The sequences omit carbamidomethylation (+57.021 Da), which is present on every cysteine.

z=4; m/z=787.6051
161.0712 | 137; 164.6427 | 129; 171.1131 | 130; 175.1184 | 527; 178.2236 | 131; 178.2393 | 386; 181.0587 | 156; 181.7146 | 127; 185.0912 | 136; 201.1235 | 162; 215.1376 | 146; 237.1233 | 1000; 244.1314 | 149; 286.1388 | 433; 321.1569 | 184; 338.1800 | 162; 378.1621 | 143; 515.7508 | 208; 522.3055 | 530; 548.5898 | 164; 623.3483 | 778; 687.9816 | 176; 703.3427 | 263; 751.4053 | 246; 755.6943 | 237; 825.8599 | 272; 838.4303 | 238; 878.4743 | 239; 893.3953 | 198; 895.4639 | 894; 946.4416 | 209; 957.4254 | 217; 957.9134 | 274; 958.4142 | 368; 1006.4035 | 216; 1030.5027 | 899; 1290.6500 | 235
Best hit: TYYS(ph)PVYRS(ph)PNHGTVELQGSQTALYR
Estimated confidence: 25%
Other candidates: T(ph)YYS(ph)PVYRSPNHGTVELQGSQTALYR (prob. 15%); T(ph)YYSPVYRS(ph)PNHGTVELQGSQTALYR (prob. 10%); TYYSPVYRS(ph)PNHGT(ph)VELQGSQTALYR (prob. 5%)
The peaks do not settle the modification site.
Observed mass: 3146.391 Da
Fragment matches (best match): 175.1184 y1 | 201.1235 internal TV | 237.1233 a2 | 321.1569 y2-NH3 | 338.1800 y2 | 522.3055 y4 | 623.3483 y5 | 751.4053 y6 | 838.4303 y7 | 895.4639 y8 | 957.4254 b16-H3PO4++ | 1006.4035 b16++

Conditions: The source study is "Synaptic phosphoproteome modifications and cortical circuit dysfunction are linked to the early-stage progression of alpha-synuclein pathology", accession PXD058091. Species sampled: Mus musculus. Conditions of this sample: strain: C57; material: sensorimotor cortex homogenate; treatment: alpha-synuclein preformed fibrils; time: 3 months post-injection; extract: phosphopeptide enrichment (PolyMAC). Enzyme: trypsin. Mass spectrometer Orbitrap Fusion Lumos, fragmentation HCD.